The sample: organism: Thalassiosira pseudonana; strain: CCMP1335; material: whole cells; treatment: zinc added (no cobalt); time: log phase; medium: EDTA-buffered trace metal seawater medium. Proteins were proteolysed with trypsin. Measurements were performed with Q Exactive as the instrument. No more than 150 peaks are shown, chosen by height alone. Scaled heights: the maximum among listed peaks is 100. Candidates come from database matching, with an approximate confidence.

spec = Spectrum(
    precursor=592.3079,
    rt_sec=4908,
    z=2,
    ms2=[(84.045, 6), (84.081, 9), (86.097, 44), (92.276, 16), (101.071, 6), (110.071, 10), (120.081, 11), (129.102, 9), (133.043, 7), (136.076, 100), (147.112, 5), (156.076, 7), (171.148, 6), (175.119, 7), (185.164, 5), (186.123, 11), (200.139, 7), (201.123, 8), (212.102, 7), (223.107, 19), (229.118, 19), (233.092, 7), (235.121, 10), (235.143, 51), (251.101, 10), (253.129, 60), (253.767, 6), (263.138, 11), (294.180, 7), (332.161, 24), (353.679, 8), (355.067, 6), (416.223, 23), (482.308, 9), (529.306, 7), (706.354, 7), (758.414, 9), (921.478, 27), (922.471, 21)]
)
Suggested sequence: YVYGTAIPSGR, probability 99%
PTMs: none
Chemical formula: C54H82N14O16
Backbone bonds with an ion: 5 of 10
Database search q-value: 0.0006
Measured neutral mass: 1182.601 Da
Order not fixed by the main ion series: Y1-V2, G4-A6, P8-G10
Fragment ions: 86.097 -> imm. L/I, 136.076 -> imm. Y, 175.119 -> y1, 235.143 -> a2, 263.138 -> b2, 416.223 -> y4, 529.306 -> y5, 758.414 -> y8, 921.478 -> y9